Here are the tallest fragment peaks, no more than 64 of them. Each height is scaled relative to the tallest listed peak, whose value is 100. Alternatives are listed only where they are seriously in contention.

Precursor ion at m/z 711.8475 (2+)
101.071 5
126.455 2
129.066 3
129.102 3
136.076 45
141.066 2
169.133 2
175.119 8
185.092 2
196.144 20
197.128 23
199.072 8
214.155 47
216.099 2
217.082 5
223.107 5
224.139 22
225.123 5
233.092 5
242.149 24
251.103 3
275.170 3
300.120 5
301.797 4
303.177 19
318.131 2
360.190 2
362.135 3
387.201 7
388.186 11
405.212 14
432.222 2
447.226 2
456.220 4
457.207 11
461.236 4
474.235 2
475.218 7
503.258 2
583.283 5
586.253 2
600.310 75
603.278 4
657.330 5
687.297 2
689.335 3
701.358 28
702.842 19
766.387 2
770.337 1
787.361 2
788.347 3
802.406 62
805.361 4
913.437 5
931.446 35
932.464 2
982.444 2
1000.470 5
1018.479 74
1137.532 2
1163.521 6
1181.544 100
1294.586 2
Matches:
#1 QLYSETTPAEQR, probability 99%
Modified residues: none; Calculated monoisotopic mass: 1421.6787 Da; Error: +1.2 ppm; Intensity explained: 84%; Bond coverage: 10 of 11; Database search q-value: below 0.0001; Source protein: Uncharacterized protein (SMACR_07192, A0A8S8ZLY6); Protein's organism: Sordaria macrospora; Precursor neutral mass: 1421.680 Da
Fragment ions: y10 (1181.544) | y5 (600.310) | y9 (1018.479) | y7 (802.406) | a2 (214.155) | immonium Y (136.076) | y8 (931.446) | y6 (701.358) | b2 (242.149) | b2-H2O (224.139) | parent-H2O 2+ (702.842) | y2 (303.177) | b3 (405.212) | b3-NH3 (388.186) | int SE-H2O (199.072) | y1 (175.119) | b4-NH3 (475.218) | b3-H2O (387.201) | y10-H2O (1163.521) | y9-H2O (1000.470) | y5-NH3 (583.283) | int YS-H2O (233.092) | int SET-H2O (300.120) | y8-H2O (913.437) | int SE (217.082) | b2-NH3 (225.123) | int YS-CO (223.107) | a1 (101.071) | b5-H2O (603.278) | int YS (251.103) | y4 (503.258) | int SET (318.131) | b4-H2O (474.235) | y3 (432.222)

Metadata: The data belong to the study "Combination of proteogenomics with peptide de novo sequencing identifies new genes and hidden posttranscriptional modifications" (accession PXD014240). Species of origin: Sordaria macrospora. Experimental condition: strain: R19027 (wild type); genotype: wild type; genome: PRJNA391581; material: mycelium; time: 7 days; medium: BMM liquid medium; method: trypsin digestion, pH 8. The digest was prepared with trypsin.